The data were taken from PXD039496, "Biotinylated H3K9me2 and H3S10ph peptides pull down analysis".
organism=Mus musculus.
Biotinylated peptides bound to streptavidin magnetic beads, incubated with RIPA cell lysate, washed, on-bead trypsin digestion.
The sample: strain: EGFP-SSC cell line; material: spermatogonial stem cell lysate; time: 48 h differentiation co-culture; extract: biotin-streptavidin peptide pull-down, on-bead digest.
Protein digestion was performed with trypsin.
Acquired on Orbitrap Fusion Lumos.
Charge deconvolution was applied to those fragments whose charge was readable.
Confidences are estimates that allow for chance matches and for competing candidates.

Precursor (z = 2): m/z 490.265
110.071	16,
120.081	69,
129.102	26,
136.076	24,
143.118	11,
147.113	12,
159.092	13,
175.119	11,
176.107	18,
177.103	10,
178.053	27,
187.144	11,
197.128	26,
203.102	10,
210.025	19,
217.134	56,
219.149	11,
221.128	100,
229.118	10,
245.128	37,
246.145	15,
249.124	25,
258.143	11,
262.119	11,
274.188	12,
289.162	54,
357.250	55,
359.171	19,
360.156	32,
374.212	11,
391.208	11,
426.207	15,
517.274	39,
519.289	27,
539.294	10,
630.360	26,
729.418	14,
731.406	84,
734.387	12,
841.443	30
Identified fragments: 120.081 imm. F, 175.119 y1, 221.128 a2, 249.124 b2, 289.162 y2, 517.274 y4, 630.360 y5, 731.406 y6
Rank 1: TFTILDNR (confidence 0.99)
PTMs: none; Molecular formula: C43H70N12O14; Intensity explained: 40%; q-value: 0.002; Taxon: Mus musculus; Neutral mass: 978.515 Da; Stretches of unproven order: T1-F2, L5-D6